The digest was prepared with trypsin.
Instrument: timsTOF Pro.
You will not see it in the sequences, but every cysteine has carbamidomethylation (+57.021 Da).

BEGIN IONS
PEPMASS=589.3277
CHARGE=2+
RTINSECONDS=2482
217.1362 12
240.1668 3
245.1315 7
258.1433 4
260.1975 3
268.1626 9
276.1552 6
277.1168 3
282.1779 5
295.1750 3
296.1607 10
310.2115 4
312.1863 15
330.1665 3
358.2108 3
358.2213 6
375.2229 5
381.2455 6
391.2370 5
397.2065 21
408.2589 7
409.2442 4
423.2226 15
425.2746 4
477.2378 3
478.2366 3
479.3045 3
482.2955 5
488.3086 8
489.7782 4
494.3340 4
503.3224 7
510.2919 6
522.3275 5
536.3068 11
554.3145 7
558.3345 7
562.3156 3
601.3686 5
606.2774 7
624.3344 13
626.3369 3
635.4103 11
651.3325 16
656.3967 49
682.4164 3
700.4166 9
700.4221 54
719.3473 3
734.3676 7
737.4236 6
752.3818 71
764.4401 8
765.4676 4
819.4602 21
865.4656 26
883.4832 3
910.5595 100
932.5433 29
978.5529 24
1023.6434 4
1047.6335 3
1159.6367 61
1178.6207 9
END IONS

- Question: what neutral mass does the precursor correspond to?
  A neutral mass of 1176.641 Da follows from (m/z − 1.00728) × 2.

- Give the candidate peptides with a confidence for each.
  QALITDLFEK
Conf.: 99%

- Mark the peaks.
  y2-18 = 258.1433; y2 = 276.1552; b3-18 = 295.1750; b3-17 = 296.1607; ITD internal = 330.1665; b4-18 = 408.2589; b4-17 = 409.2442; y3 = 423.2226; y8^2 = 489.7782; b5-17 = 510.2919; y4 = 536.3068; b6-18 = 624.3344; y5 = 651.3325; y6-18 = 734.3676; b7-18 = 737.4236; y6 = 752.3818; y7 = 865.4656; y8 = 978.5529
Further peaks fit a co-eluting peptide: GPIPLPTLIEK (2+), giving b3 = 268.1626; y6 = 700.4221; y8 = 910.5595; y9 = 1023.6434